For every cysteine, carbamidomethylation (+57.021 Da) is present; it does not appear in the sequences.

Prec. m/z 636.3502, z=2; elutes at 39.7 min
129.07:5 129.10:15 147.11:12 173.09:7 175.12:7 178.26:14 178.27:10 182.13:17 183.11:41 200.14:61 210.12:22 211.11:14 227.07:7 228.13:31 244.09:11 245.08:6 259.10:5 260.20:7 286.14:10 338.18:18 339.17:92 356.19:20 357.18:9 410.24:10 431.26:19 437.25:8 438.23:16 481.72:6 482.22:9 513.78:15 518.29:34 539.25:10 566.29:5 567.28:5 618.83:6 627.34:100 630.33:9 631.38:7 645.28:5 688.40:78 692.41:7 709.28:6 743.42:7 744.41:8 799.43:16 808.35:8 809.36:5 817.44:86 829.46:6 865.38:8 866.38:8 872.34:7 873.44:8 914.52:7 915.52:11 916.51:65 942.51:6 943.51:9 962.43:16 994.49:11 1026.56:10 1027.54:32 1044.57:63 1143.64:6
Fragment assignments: y_1-H2O = 129.10 | y_1 = 147.11 | a_2 = 200.14 | b_2-H2O = 210.12 | b_2-NH3 = 211.11 | b_2 = 228.13 | int SGN = 259.10 | y_2 = 260.20 | int VEG = 286.14 | b_3-H2O = 338.18 | b_3-NH3 = 339.17 | b_3 = 356.19 | int QVE = 357.18 | y_4 = 431.26 | b_4-H2O = 437.25 | b_4-NH3 = 438.23 | y_10-H2O++ = 513.78 | y_5 = 518.29 | b_5-H2O = 566.29 | b_5-NH3 = 567.28 | p-H2O++ = 627.34 | y_6 = 631.38 | y_7 = 688.40 | y_8-H2O = 799.43 | y_8 = 817.44 | y_9 = 916.51 | b_10-H2O = 994.49 | y_10-H2O = 1026.56 | y_10-NH3 = 1027.54 | y_10 = 1044.57 | y_11 = 1143.64
First choice: QVQVEGLSGNIK
Conf.: near certain
Chemical formula: C54H94N16O19
Precursor mass error: -1.8 ppm
Matched intensity: 74%
Precursor neutral mass: 1270.686 Da
Likely interfering peptide: TARPFGIQAPGGTSQMER, charge 3, m/z 635.32; its peaks: b_2 = 173.09 | y_1 = 175.12 | b_6 = 630.33 | b_7 = 743.42 | y_8 = 865.38 | b_9 = 942.51 | y_9 = 962.43

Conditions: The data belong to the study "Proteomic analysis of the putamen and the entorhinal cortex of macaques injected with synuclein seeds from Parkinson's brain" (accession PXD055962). The proteins underwent trypsin digestion. Run on Orbitrap Fusion Lumos, fragmented with HCD.